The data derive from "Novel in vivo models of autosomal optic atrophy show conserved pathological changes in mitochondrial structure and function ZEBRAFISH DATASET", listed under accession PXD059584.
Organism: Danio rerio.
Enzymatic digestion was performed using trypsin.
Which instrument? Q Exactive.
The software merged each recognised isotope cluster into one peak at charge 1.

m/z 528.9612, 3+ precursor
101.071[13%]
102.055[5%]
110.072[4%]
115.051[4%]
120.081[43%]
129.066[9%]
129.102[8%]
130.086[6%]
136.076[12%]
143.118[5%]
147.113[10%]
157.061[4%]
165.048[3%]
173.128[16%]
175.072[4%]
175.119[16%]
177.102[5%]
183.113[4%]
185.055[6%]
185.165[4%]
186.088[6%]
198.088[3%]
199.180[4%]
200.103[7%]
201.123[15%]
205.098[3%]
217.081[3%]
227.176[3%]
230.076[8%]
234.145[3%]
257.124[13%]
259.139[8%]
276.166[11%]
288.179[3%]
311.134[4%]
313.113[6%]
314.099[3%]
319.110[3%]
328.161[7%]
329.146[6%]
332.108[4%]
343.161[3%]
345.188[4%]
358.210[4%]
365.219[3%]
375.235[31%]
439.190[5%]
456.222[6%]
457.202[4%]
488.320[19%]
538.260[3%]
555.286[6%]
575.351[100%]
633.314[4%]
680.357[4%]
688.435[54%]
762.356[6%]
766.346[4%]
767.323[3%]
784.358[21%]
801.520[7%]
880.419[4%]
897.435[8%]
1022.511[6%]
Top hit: AGQAQVNDLLSLVTR
Reliability: confident, 99%
Modifications: none
Calculated monoisotopic mass: 1583.8631 Da
Explained intensity: 70%
Bond coverage: 12 of 14
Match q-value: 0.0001
Protein: Envoplakin (evplb, A0AC58J0P1)
Location: 12-26
Species: Danio rerio
Observed mass: 1583.862 Da
Residues whose order the peaks leave open: A1-G2, N7-D8
Peaks accounted for:
101.071[13%] a2
102.055[5%] unknown
110.072[4%] unknown
115.051[4%] unknown
120.081[43%] unknown
129.066[9%] b2
129.102[8%] unknown
130.086[6%] unknown
136.076[12%] unknown
143.118[5%] unknown
147.113[10%] unknown
157.061[4%] unknown
165.048[3%] unknown
173.128[16%] internal LS-CO
175.072[4%] unknown
175.119[16%] y1
177.102[5%] unknown
183.113[4%] internal LS-H2O
185.055[6%] unknown
185.165[4%] unknown
186.088[6%] internal GQ
198.088[3%] unknown
199.180[4%] internal LL-CO
200.103[7%] internal QA
201.123[15%] internal LS
205.098[3%] unknown
217.081[3%] unknown
227.176[3%] internal LL
230.076[8%] internal ND
234.145[3%] unknown
257.124[13%] b3
259.139[8%] y2-NH3
276.166[11%] y2
288.179[3%] y5^2
311.134[4%] b4-NH3
313.113[6%] unknown
314.099[3%] unknown
319.110[3%] unknown
328.161[7%] b4
329.146[6%] internal VND
332.108[4%] unknown
343.161[3%] internal NDL
345.188[4%] unknown
358.210[4%] y3-NH3
365.219[3%] unknown
375.235[31%] y3
439.190[5%] b5-NH3
456.222[6%] b5
457.202[4%] internal QVND
488.320[19%] y4
538.260[3%] b6-NH3
555.286[6%] b6
575.351[100%] y5
633.314[4%] unknown
680.357[4%] unknown
688.435[54%] y6
762.356[6%] unknown
766.346[4%] b8-H2O
767.323[3%] unknown
784.358[21%] b8
801.520[7%] y7
880.419[4%] b9-NH3
897.435[8%] b9
1022.511[6%] unknown